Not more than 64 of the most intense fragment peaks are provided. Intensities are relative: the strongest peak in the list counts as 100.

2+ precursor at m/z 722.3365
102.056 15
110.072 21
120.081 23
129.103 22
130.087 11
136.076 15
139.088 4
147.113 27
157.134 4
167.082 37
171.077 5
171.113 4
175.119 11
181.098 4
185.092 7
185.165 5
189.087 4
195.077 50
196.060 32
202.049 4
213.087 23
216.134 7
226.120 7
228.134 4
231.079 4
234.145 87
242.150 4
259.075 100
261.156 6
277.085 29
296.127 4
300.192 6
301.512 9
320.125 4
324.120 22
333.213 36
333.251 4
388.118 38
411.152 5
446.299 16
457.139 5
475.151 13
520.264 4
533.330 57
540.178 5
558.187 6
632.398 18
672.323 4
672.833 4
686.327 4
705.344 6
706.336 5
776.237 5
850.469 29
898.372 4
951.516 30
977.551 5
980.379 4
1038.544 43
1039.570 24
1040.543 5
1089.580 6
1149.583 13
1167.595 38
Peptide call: EM[+15.9949]ESTW[+31.9898]VSLVSK - 0.90
Elemental formula: C61H98N14O24S
Calculated mass: 1442.6599 Da
Precursor mass error: -1.0 ppm
Matched intensity: 64%
Backbone bonds with an ion: 10 of 11
Measured neutral mass: 1442.658 Da
Annotated peaks:
- y(1) +K, 147.113
- y(2) +S, 234.145
- y(3) +V, 333.213
- y(4) +L, 446.299
- y(5) +S, 533.330
- y(6) +V, 632.398
- y(7) +W[+31.9898], 850.469
- y(8) +T, 951.516
- y(9) +S, 1038.544
- y(10) +E, 1167.595
- b(2) +EM[+15.9949], 277.085
- y(1)-18, 129.103
- y(1)-17, 130.087
- y(2)-18, 216.134
- y(10)-18, 1149.583
- b(2)-64, 213.087
- b(2)-18, 259.075
- b(3)-18, 388.118
- b(4)-18, 475.151
- b(8)-18, 980.379
- a(1), 102.056
- ST-18 internal, 171.077
- ST internal, 189.087
- VSL internal, 300.192
- TW[+31.9898] internal, 320.125

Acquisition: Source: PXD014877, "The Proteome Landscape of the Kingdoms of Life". Recorded for this sample: organism: Gallus gallus; fraction: high-pH fraction 7. The peptides come from proteins digested with trypsin. Spectra from Q Exactive, fragmentation method HCD.